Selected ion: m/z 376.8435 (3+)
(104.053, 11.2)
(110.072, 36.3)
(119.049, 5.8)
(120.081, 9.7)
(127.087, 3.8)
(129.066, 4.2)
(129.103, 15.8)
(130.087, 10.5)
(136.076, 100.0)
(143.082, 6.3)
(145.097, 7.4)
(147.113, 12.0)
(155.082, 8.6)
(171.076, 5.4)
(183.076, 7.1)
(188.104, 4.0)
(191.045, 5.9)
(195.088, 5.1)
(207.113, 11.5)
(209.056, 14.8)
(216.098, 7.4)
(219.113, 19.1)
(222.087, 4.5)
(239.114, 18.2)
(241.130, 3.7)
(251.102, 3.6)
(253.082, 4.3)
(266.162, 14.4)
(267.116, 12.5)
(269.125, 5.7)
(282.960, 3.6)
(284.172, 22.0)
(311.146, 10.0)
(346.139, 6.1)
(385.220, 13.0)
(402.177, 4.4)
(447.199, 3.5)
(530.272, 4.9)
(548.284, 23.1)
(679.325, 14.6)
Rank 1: NTAYMYTHK
Conf.: confident, 99%
Modifications: none
Chemical formula: C50H73N13O15S
Calculated mass: 1127.5070 Da
Error: +1.5 ppm
Intensity explained: 66%
Bonds covered: 6 of 8
Measured neutral mass: 1127.509 Da
Fragment assignments: Imm-Y (136.076); Imm-H (110.072); y4 (548.284); y2 (284.172); TH internal (239.114); y1-H2O (129.103); y5 (679.325); y2-H2O (266.162); y3 (385.220); y1 (147.113); Imm-M (104.053); y1-NH3 (130.087); b2 (216.098); b3-H2O (269.125); y4-H2O (530.272); YTH internal (402.177); a2 (188.104)

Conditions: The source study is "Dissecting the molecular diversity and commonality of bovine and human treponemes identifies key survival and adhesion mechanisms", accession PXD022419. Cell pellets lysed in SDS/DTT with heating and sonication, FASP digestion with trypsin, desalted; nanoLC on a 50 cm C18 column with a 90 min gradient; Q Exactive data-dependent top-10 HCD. Recorded for this sample: material: cell pellet. Protein digestion was performed with trypsin. MS/MS acquired on Q Exactive.